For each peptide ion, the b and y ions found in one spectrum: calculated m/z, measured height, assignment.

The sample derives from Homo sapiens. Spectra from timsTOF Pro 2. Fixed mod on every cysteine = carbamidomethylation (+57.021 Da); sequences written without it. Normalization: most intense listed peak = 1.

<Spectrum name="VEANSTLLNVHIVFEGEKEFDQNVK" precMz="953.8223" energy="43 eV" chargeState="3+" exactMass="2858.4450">
<mz>488.283 501.230 603.310 735.349 750.378 879.421 909.955 959.489 1007.516 1016.510 1129.594 1180.118 1186.592 1223.634 1316.174 1469.691</mz>
<relInt>0.158 0.719 0.521 0.392 0.585 0.345 0.842 0.737 0.538 0.813 1.000 0.608 0.807 0.257 0.608 0.146</relInt>
<assignment>"y4" "b5" "y5" "y12++" "y6" "y7" "y15++" "y16++" "y8" "y17++" "y19++" "y20++" "b21++" "y21++" "y23++" "y12"</assignment>
</Spectrum>

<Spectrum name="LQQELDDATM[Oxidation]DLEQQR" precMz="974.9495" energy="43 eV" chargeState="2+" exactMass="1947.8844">
<mz>242.150 303.178 431.236 499.251 560.279 612.335 727.362 788.390 842.389 913.426 935.425 1014.474 1036.473 1107.510 1161.509 1222.537 1337.564 1450.648</mz>
<relInt>0.727 0.182 0.610 0.448 0.390 0.987 0.597 0.818 0.929 0.656 0.929 0.539 1.000 0.695 0.779 0.760 0.130 0.078</relInt>
<assignment>"b2" "y2" "y3" "b4" "y4" "b5" "b6" "y6" "b7" "b8" "y7" "b9" "y8" "y9" "b10" "y10" "y11" "y12"</assignment>
</Spectrum>

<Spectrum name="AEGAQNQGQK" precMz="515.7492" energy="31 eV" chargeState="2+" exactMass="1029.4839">
<mz>258.108 329.146 702.353 773.390 830.411</mz>
<relInt>0.283 0.434 1.000 0.615 0.429</relInt>
<assignment>"b3" "b4" "y6" "y7" "y8"</assignment>
</Spectrum>

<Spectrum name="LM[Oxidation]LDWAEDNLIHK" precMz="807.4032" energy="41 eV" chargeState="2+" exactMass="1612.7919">
<mz>261.127 284.172 397.256 489.238 624.383 675.317 739.410 746.354 868.452 875.397 939.489 1104.467 1125.569 1330.635 1353.680</mz>
<relInt>0.595 0.505 0.609 0.814 0.776 0.371 0.486 0.538 0.348 0.271 0.471 0.319 1.000 0.543 0.114</relInt>
<assignment>"b2" "y2" "y3" "b4" "y5" "b5" "y6" "b6" "y7" "b7" "y8" "b9" "y9" "b11" "y11"</assignment>
</Spectrum>

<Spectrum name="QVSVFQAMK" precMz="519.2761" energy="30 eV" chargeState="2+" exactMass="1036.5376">
<mz>349.190 477.249 624.317 723.386 760.399 810.418 909.486</mz>
<relInt>1.000 0.667 0.556 0.568 0.784 0.957 0.296</relInt>
<assignment>"y3" "y4" "y5" "y6" "b7" "y7" "y8"</assignment>
</Spectrum>

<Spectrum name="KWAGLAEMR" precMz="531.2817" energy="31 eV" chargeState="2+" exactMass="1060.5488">
<mz>315.182 435.202 619.323 676.345 747.382 933.461</mz>
<relInt>0.798 0.662 0.496 0.979 1.000 0.669</relInt>
<assignment>"b2" "y3" "y5" "y6" "y7" "y8"</assignment>
</Spectrum>

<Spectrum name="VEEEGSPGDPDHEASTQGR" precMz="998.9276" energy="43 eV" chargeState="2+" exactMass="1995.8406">
<mz>548.279 619.316 631.257 728.310 900.358 1000.444</mz>
<relInt>0.655 0.345 0.228 1.000 0.470 0.185</relInt>
<assignment>"y5" "y6" "b6" "b7" "b9" "y9"</assignment>
</Spectrum>